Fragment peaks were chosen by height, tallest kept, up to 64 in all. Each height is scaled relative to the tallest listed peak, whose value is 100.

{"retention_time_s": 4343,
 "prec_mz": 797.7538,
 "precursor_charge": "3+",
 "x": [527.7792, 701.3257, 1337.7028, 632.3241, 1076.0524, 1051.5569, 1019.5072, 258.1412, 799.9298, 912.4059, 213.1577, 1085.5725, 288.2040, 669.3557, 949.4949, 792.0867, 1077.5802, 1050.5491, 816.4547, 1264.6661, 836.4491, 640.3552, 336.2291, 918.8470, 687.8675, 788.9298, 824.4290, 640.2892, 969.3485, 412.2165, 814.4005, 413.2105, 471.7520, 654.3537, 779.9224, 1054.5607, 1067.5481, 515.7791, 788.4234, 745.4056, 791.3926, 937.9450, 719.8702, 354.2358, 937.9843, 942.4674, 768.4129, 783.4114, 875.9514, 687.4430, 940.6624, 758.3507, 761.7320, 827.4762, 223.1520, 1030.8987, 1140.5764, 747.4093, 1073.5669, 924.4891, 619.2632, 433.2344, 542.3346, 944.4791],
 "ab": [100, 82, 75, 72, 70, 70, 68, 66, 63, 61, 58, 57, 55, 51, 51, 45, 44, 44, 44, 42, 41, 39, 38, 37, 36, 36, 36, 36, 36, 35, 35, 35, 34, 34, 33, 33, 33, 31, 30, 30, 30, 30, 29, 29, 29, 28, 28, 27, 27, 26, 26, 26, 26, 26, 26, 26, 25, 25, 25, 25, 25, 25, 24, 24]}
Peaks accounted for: y7 827.4762, y8^2 471.7520, y13 1337.7028, y13^2 669.3557, y14^2 719.8702, y15^2 788.4234, y18^2 937.9843, y19^2 1019.5072, y20^2 1076.0524, b3 354.2358, b5 632.3241, b6 745.4056, b7 816.4547, b9 1054.5607, b9^2 527.7792, b12^2 654.3537, y8-18 924.4891, y10-17 1067.5481, b3-18 336.2291, b18-18^2 942.4674, a2 213.1577, precursor-17^3 792.0867, y15^2 iso1 788.9298
ID: (+26.02)-LTLYDIAHTPGVAADLSHIETK - fair, 75%
Observed mass: 2390.240 Da

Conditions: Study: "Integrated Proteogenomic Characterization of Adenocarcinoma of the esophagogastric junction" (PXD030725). organism=Homo sapiens. Sample details: material: esophagogastric junction tissue. Digestion of the proteins employed trypsin. Measurements were performed with autoflex as the instrument.